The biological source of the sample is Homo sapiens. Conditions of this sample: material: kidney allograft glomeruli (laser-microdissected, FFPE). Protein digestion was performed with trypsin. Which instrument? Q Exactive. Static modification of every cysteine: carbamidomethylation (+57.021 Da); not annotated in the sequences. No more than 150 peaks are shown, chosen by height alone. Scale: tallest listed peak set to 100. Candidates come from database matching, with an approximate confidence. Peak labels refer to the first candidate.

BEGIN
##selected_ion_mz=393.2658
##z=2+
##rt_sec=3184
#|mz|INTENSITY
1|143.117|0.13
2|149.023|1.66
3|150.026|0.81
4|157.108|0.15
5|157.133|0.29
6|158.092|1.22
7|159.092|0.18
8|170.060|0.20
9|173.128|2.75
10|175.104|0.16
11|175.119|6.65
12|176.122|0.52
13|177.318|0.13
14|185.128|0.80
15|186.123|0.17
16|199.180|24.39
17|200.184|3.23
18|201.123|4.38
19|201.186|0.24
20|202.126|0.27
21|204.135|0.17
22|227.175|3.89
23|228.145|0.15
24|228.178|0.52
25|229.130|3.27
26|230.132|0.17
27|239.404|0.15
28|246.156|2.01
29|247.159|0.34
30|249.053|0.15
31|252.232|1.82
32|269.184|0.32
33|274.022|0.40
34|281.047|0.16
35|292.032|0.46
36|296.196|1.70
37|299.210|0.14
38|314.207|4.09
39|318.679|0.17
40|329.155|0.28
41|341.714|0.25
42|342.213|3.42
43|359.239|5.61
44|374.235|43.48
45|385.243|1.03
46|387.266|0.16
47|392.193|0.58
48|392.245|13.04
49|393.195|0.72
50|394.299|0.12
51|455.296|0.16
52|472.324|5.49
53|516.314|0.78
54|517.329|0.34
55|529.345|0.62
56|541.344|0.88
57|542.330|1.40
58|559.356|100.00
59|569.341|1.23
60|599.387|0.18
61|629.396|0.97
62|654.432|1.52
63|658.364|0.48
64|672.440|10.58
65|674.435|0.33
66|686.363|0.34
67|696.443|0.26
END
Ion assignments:
| m/z | ion |
|---|---|
| 157.108 | y1-H2O |
| 157.133 | internal LA-CO |
| 158.092 | y1-NH3 |
| 173.128 | internal IS-CO |
| 175.119 | y1 |
| 176.122 | y1+i |
| 185.128 | internal LA |
| 199.180 | a2 |
| 200.184 | a2+i |
| 201.123 | internal IS |
| 201.186 | a2+2i |
| 202.126 | internal IS+i |
| 227.175 | b2 |
| 228.145 | y2-H2O |
| 228.178 | b2+i |
| 229.130 | y2-NH3 |
| 230.132 | y2-NH3+i |
| 246.156 | y2 |
| 247.159 | y2+i |
| 296.196 | b3-H2O |
| 314.207 | b3 |
| 342.213 | y3-NH3 |
| 359.239 | y3 |
| 385.243 | internal SLLA |
| 455.296 | y4-NH3 |
| 472.324 | y4 |
| 541.344 | y5-H2O |
| 542.330 | y5-NH3 |
| 559.356 | y5 |
| 654.432 | y6-H2O |
| 672.440 | y6 |
ID: LISLLAR
Reliability: confident
Next best: none found
Modifications: none | Calculated mass: 784.5171 Da | Explained intensity: 73% | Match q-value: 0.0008 | Species: Homo sapiens